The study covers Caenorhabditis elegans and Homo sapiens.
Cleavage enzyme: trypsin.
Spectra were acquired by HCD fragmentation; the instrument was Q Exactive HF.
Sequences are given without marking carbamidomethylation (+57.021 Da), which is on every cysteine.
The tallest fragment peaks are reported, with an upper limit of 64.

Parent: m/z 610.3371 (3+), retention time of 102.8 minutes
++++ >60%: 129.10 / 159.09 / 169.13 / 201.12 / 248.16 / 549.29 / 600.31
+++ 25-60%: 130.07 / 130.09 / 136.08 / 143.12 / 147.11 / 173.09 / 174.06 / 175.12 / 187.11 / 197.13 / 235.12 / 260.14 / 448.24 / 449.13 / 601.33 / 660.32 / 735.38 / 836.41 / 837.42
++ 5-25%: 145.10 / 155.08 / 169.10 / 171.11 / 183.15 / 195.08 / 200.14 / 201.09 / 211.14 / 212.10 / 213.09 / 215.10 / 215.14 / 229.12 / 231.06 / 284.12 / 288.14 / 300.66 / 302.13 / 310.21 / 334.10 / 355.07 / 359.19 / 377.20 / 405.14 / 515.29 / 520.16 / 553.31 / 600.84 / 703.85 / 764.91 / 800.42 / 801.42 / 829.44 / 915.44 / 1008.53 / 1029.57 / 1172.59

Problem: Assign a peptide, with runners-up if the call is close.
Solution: PVLLPHGTVDTVPNVDR, probability 0.99

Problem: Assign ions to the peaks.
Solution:
- a2, 169.13
- y1, 175.12
- b2, 197.13
- y5²⁺, 300.66
- b3, 310.21
- b10²⁺, 515.29
- y10-H2O²⁺, 549.29
- y5, 600.31
- y13²⁺, 703.85
- y7, 800.42
- y8, 915.44
- b10, 1029.57
- y11, 1172.59